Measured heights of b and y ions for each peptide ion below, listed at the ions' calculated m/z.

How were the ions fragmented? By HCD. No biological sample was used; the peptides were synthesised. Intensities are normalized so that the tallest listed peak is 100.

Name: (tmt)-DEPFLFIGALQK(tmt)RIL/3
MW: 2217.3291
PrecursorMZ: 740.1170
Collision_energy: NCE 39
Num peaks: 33
245.186 2 y2
345.197 88 b1
379.776 3 y4++
401.287 9 y3
443.805 3 y5++
474.240 100 b2
500.347 5 y6++
535.866 7 y7++
564.377 14 y8++
571.292 23 b3
620.919 12 y9++
694.453 14 y10++
718.361 86 b4
750.995 11 y11++
758.545 5 y4
824.529 5 y12++
831.445 70 b5
873.056 32 y13++
886.604 6 y5
909.532 4 b12++
937.577 12 y14++
978.513 34 b6
999.688 7 y6
1070.725 7 y7
1091.597 4 b7
1127.746 37 y8
1148.619 5 b8
1219.656 4 b9
1240.830 18 y9
1387.899 17 y10
1500.983 4 y11
1648.051 2 y12
1745.104 2 y13

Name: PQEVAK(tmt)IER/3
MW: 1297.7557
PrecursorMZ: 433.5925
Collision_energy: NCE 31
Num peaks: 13
175.119 18 y1
226.119 19 b2
304.162 2 y2
355.161 7 b3
387.755 5 y4++
417.246 2 y3
423.274 17 y5++
441.766 2 b6++
454.230 1 b4
472.808 30 y6++
537.329 100 y7++
601.359 89 y8++
845.541 1 y5

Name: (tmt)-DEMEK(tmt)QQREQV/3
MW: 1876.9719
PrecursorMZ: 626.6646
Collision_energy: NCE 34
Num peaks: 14
118.086 12 y1
345.197 94 b1
474.240 51 b2
531.289 13 y4
546.294 86 b5++
572.835 54 y7++
610.323 100 b6++
637.357 12 y8++
659.347 14 y5
674.353 57 b7++
702.877 36 y9++
734.323 29 b4
767.398 80 y10++
787.406 24 y6

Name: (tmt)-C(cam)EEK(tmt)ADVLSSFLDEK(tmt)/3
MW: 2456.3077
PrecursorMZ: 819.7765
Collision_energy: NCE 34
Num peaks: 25
376.276 15 y1
390.201 5 b1
503.276 5 b4++
505.318 31 y2
519.243 5 b2
538.794 5 b5++
596.308 100 b6++
620.345 15 y3
645.842 23 b7++
648.286 5 b3
702.384 23 b8++
733.429 12 y4
745.900 12 b9++
789.416 11 b10++
862.950 5 b11++
880.498 6 y5
905.522 3 y12++
919.492 5 b12++
967.530 6 y6
977.006 12 b13++
1041.527 3 b14++
1054.562 11 y7
1167.646 5 y8
1191.608 2 b6
1266.714 8 y9

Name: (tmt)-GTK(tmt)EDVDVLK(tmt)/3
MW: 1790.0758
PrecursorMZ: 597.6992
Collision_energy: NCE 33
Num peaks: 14
287.192 1 b1
373.252 2 b3++
376.276 12 y1
437.774 7 b4++
489.360 10 y2
495.287 100 b5++
544.821 8 b6++
588.428 16 y3
602.335 39 b7++
651.869 7 b8++
703.455 3 y4
708.411 4 b9++
802.524 12 y5
917.551 1 y6

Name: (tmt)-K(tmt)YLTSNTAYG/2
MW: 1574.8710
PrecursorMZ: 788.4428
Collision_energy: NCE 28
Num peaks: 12
239.103 7 y2
526.331 4 b5++
583.353 18 b6++
587.428 3 b1
633.877 58 b7++
669.395 100 b8++
750.927 35 b9++
863.576 3 b3
964.623 2 b4
1165.698 2 b6
1266.746 1 b7
1337.783 2 b8

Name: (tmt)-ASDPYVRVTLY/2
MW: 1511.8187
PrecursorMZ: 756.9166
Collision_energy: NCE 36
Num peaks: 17
182.081 2 y1
295.165 2 y2
301.207 13 b1
388.239 5 b2
503.266 100 b3
509.780 8 b7++
559.314 1 b8++
600.319 7 b4
609.838 5 b9++
651.382 3 y5
666.380 7 b10++
750.451 2 y6
763.382 19 b5
862.451 6 b6
1010.567 96 y8
1125.594 1 y9
1212.626 4 y10

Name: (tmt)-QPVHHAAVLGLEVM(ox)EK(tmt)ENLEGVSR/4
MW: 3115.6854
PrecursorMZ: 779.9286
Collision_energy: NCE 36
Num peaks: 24
175.119 25 y1
346.208 10 b4++
358.229 25 b1
414.738 65 b5++
418.241 15 y4
450.256 75 b6++
485.775 90 b7++
535.309 45 b8++
554.350 30 b3
591.851 15 b9++
620.362 10 b10++
630.859 5 y9++
691.409 100 b4
741.425 10 b12++
774.410 10 y7
809.435 10 y20+++
818.432 5 y12++
882.954 5 y13++
903.453 5 y8
968.006 25 y15++
1024.548 20 y16++
1074.083 10 y17++
1109.601 20 y18++
1145.120 20 y19++

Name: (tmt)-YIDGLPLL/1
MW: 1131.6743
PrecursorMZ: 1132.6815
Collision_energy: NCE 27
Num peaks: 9
342.239 10 y3
393.234 14 b1
506.318 15 b2
621.345 46 b3
678.366 23 b4
740.455 1 y7
791.450 100 b5
888.503 3 b6
1001.587 4 b7

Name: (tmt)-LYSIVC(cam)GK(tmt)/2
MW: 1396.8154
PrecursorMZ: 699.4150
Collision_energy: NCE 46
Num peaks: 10
343.254 86 b1
376.276 17 y1
433.297 27 y2
506.318 55 b2
593.350 100 b3
692.396 19 y4
706.434 22 b4
805.502 14 b5
892.512 7 y6
1055.576 3 y7

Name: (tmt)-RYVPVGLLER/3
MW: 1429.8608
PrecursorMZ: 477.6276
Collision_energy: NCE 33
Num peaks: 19
175.119 14 y1
193.639 21 b1++
275.171 22 b2++
324.705 32 b3++
373.232 29 b4++
386.271 4 b1
392.240 26 y7++
417.246 8 y3
422.766 23 b5++
451.276 29 b6++
507.819 34 b7++
530.330 9 y4
549.335 6 b2
587.351 100 y5
648.403 10 b3
686.420 31 y6
783.472 55 y7
882.541 7 y8
901.546 5 b6

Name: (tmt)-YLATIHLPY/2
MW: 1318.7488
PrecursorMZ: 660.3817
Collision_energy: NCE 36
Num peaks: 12
182.081 2 y1
279.134 50 y2
392.218 3 y3
393.234 5 b1
464.776 21 b6++
506.318 7 b2
521.318 1 b7++
577.355 15 b3
678.402 75 b4
791.486 100 b5
928.545 23 b6
1041.629 2 b7

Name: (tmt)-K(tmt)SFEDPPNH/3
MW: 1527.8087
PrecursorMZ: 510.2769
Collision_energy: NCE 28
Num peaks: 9
156.077 9 y1
367.172 2 y3
464.225 23 y4
475.789 2 b4++
533.303 100 b5++
581.829 6 b6++
630.355 1 b7++
687.377 13 b8++
1065.598 2 b5

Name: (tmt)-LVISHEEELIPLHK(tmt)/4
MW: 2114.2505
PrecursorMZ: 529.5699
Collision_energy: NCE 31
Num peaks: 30
257.171 58 y2++
313.713 3 y3++
343.254 3 b1
362.239 50 y4++
376.276 35 y1
390.252 13 b5++
418.781 4 y5++
442.323 7 b2
454.774 18 b6++
475.323 2 y6++
491.947 7 y10+++
513.335 52 y2
519.295 20 b7++
520.958 2 y11+++
539.845 5 y7++
555.407 11 b3
580.668 3 b13+++
583.816 98 b8++
604.366 11 y8++
640.358 100 b9++
642.439 25 b4
668.887 14 y9++
696.900 29 b10++
723.471 38 y4
737.417 2 y10++
745.427 3 b11++
779.498 3 b5
801.969 2 b12++
836.556 1 y5
908.540 1 b6